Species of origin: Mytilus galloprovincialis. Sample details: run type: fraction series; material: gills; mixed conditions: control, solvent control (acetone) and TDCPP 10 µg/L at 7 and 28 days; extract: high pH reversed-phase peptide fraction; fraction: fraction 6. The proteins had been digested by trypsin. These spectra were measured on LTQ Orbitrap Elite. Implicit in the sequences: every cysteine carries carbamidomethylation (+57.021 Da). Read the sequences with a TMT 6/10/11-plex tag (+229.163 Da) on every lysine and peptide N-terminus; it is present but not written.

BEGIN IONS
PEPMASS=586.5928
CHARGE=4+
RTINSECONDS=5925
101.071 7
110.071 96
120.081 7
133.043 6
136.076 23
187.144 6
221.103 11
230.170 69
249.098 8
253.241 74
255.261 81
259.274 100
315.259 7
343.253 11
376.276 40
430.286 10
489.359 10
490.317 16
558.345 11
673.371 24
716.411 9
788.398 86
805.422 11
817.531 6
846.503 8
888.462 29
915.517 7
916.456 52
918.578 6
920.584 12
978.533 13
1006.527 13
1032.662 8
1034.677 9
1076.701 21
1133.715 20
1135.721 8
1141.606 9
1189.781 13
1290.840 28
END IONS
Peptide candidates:
* LSQDDQHTITELKK - 98%
Modified residues: only the fixed ones
Formula: C94[13C]12H178N23[15N]3O32
Theoretical neutral mass: 2342.3414 Da
Mass error: +0.3 ppm
Intensity explained: 51%
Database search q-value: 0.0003
Organism: Mytilus galloprovincialis
Measured neutral mass: 2342.342 Da
Stretches of unproven order: T10-K13
Identified fragments:
101.071,imm(Q)
110.071,imm(H)
230.170,intact tag
315.259,a1
343.253,b1
376.276,y1
430.286,b2
558.345,b3
673.371,b4
788.398,b5
888.462,a6
916.456,b6
1076.701,y5
1189.781,y6
1290.840,y7